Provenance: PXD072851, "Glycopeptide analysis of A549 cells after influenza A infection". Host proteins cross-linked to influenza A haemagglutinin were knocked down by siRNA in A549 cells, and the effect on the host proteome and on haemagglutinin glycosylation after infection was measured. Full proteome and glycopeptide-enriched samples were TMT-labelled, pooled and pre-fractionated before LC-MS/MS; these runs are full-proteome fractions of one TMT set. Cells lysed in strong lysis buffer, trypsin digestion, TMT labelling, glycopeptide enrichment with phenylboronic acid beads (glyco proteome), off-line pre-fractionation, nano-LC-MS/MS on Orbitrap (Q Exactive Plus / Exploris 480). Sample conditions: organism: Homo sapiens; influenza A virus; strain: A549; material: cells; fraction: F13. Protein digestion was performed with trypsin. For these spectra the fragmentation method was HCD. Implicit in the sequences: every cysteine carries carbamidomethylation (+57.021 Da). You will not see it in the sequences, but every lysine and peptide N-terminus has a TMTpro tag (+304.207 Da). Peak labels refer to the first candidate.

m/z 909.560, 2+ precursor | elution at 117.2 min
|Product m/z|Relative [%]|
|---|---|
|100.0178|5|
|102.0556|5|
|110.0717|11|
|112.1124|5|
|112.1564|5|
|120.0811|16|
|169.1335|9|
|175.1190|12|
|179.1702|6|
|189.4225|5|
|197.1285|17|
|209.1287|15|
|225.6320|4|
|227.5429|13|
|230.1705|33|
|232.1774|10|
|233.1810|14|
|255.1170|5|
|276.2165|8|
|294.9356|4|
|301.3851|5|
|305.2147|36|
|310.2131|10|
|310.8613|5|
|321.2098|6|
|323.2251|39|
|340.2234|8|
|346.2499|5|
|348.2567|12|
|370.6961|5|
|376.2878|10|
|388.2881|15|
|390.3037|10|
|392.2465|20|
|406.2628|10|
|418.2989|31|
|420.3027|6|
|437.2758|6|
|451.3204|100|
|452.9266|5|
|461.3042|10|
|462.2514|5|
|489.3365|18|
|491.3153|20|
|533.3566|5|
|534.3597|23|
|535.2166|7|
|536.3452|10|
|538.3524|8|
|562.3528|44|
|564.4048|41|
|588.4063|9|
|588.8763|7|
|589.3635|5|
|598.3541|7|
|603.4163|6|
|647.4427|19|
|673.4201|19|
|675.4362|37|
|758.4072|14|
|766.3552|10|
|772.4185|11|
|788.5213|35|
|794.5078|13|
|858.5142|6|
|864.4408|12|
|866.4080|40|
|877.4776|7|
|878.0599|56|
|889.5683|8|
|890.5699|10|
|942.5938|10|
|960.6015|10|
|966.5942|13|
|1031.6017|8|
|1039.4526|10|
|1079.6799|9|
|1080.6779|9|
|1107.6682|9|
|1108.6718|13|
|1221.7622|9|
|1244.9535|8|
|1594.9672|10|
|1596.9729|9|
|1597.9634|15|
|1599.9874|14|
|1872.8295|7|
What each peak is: 451.3204 y1; 598.3541 y2; 858.5142 y4; 392.2465 b1; 491.3153 b2; 562.3528 b3; 675.4362 b4; 788.5213 b5; 889.5683 b6; 960.6015 b7; 1107.6682 b8; 794.5078 y4-CH4SO; 966.5942 y6-CH4SO; 942.5938 b7-H2O; 534.3597 a3; 647.4427 a4; 1079.6799 a8; 120.0811 imm F; 305.2147 cleaved tag; 1080.6779 a8 13C
Potential peptides:
#1 SVAIITAFLM(+15.99)K (prob. 0.99)
PTMs: oxidation on M10; Molecular formula: C72[13C]14H146N14[15N]4O21S; Calculated monoisotopic mass: 1817.0982 Da; Backbone bonds with an ion: 10 of 10; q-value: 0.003; Source protein: Dual specificity protein phosphatase 12 (DUSP12, Q9UNI6); Position in protein: 122-132; Species: Homo sapiens; Observed mass: 1817.105 Da; Residues whose order the peaks leave open: none